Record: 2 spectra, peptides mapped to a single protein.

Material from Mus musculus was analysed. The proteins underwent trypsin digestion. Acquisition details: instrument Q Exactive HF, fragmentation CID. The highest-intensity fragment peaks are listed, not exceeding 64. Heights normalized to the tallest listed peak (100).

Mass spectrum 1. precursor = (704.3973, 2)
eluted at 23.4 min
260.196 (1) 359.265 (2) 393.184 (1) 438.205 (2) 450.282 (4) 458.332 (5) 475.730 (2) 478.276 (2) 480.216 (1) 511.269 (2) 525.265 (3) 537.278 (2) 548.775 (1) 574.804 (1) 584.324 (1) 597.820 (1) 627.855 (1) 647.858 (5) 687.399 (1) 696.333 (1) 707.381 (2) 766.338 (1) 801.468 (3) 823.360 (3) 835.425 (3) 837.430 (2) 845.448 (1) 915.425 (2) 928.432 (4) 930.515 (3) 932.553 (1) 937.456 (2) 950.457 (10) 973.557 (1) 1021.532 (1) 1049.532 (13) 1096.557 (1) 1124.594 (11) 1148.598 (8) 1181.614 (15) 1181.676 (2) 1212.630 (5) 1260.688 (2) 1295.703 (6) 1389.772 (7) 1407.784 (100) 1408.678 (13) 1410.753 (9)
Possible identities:
#1 LLGH(cam)EVEDVVIK, 90%
Marked peaks:
260.196 (1)[y2] 359.265 (2)[y3] 393.184 (1)[?] 438.205 (2)[?] 450.282 (4)[a4] 458.332 (5)[y4] 475.730 (2)[b8(2+)] 478.276 (2)[b4] 480.216 (1)[internal GH(cam)EV] 511.269 (2)[?] 525.265 (3)[b9(2+)] 537.278 (2)[?] 548.775 (1)[?] 574.804 (1)[b10(2+)] 584.324 (1)[?] 597.820 (1)[?] 627.855 (1)[?] 647.858 (5)[y11(2+)] 687.399 (1)[?] 696.333 (1)[?] 707.381 (2)[?] 766.338 (1)[?] 801.468 (3)[y7] 823.360 (3)[?] 835.425 (3)[b7] 837.430 (2)[?] 845.448 (1)[?] 915.425 (2)[?] 928.432 (4)[?] 930.515 (3)[y8] 932.553 (1)[?] 937.456 (2)[?] 950.457 (10)[b8] 973.557 (1)[?] 1021.532 (1)[a9] 1049.532 (13)[b9] 1096.557 (1)[?] 1124.594 (11)[y9] 1148.598 (8)[b10] 1181.614 (15)[y10] 1181.676 (2)[?] 1212.630 (5)[?] 1260.688 (2)[?] 1295.703 (6)[?] 1389.772 (7)[?] 1407.784 (100)[parent] 1408.678 (13)[?] 1410.753 (9)[?]

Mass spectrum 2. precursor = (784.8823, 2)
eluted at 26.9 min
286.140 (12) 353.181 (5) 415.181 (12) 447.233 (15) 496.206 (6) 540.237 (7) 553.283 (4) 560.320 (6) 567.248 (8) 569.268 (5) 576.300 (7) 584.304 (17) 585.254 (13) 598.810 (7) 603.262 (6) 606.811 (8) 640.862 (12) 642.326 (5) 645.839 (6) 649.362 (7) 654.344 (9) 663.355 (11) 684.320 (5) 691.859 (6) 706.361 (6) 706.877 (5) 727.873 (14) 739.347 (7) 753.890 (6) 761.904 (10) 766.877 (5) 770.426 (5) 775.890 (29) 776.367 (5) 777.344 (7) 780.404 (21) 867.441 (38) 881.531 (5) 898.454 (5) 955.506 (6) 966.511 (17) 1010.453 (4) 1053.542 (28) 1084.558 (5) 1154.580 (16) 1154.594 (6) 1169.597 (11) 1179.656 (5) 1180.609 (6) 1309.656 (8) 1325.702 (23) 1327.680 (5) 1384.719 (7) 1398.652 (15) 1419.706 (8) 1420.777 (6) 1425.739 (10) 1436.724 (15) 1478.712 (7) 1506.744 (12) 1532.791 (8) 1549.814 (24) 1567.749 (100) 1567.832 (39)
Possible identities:
#1 AVDETSVSGYIYHK, 99%
Marked peaks:
286.140 (12)[b3] 353.181 (5)[?] 415.181 (12)[b4] 447.233 (15)[y3] 496.206 (6)[?] 540.237 (7)[?] 553.283 (4)[?] 560.320 (6)[y4] 567.248 (8)[?] 569.268 (5)[?] 576.300 (7)[?] 584.304 (17)[?] 585.254 (13)[b6-18] 598.810 (7)[?] 603.262 (6)[b6] 606.811 (8)[?] 640.862 (12)[?] 642.326 (5)[y11(2+)] 645.839 (6)[?] 649.362 (7)[?] 654.344 (9)[?] 663.355 (11)[?] 684.320 (5)[b7-18] 691.859 (6)[?] 706.361 (6)[y5-17] 706.877 (5)[?] 727.873 (14)[?] 739.347 (7)[?] 753.890 (6)[?] 761.904 (10)[?] 766.877 (5)[?] 770.426 (5)[?] 775.890 (29)[parent-18(2+)] 776.367 (5)[parent-17(2+)] 777.344 (7)[?] 780.404 (21)[y6] 867.441 (38)[y7] 881.531 (5)[?] 898.454 (5)[?] 955.506 (6)[?] 966.511 (17)[y8] 1010.453 (4)[?] 1053.542 (28)[y9] 1084.558 (5)[?] 1154.580 (16)[y10] 1154.594 (6)[?] 1169.597 (11)[?] 1179.656 (5)[?] 1180.609 (6)[?] 1309.656 (8)[?] 1325.702 (23)[?] 1327.680 (5)[?] 1384.719 (7)[?] 1398.652 (15)[y12] 1419.706 (8)[?] 1420.777 (6)[?] 1425.739 (10)[?] 1436.724 (15)[?] 1478.712 (7)[?] 1506.744 (12)[?] 1532.791 (8)[?] 1549.814 (24)[?] 1567.749 (100)[?] 1567.832 (39)[?]

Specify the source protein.
Regulator of nonsense transcripts 1 (Upf1, Q9EPU0).

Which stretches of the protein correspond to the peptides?
AVDETSVSGYIYHK (437-450), LLGHEVEDVVIK (451-462).

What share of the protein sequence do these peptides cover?
2% (26 of 1124 residues).